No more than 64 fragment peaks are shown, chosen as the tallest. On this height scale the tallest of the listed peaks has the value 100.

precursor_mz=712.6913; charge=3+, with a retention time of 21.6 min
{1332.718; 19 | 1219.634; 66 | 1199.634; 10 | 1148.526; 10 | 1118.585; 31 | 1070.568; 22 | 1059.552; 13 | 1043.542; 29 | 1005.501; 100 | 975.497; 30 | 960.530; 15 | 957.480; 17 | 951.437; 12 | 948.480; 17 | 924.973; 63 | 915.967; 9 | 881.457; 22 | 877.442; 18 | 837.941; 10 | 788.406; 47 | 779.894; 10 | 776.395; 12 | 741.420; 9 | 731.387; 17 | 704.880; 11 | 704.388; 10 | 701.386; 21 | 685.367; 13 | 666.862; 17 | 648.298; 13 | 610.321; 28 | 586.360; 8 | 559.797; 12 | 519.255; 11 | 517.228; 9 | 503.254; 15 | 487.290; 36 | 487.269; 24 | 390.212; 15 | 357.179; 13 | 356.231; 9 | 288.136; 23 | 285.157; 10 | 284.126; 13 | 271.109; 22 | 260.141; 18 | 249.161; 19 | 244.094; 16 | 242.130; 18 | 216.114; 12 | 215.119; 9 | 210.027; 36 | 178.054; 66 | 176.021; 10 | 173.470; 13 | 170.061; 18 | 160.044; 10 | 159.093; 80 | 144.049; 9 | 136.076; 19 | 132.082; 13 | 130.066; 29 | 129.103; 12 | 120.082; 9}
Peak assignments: 159.09 Imm-W | 244.09 int(NE) | 260.14 a2 | 288.14 b2 | 357.18 int(NEI) | 390.21 y4 | 503.25 y10++ | 519.26 y5 | 559.80 y11++ | 610.32 y12++ | 648.30 y6 | 666.86 y13++ | 731.39 y14++ | 776.40 y7 | 779.89 y15-NH3++ | 788.41 y15++ | 837.94 y16++ | 877.44 y8 | 881.46 y17++ | 915.97 y18-H2O++ | 924.97 y18++ | 948.48 y9 | 975.50 y19++ | 1005.50 y10 | 1118.59 y11 | 1219.63 y12 | 1332.72 y13
What it could be:
- WTSSVNEITIGATKEEGGTR: 99%
PTMs: none | Molecular formula: C90H146N26O34 | Error: +1.2 ppm | Bond coverage: 16 of 19 | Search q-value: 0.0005 | Source protein: Corrinoid/iron-sulfur protein small subunit (acsD, Q1PYX6) | Residues: 10-29 | Organism: Kuenenia stuttgartiensis | Measured neutral mass: 2135.052 Da

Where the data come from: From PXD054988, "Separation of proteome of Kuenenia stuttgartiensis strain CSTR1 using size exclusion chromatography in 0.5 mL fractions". Material from Candidatus Kuenenia stuttgartensis was analysed. Sample conditions: run type: fraction series; strain: CSTR1; material: cell extract; extract: size exclusion fraction F17 (0.5 mL); fraction: F17. Protease for the digest: trypsin. Recorded with HCD fragmentation (instrument: Orbitrap Fusion).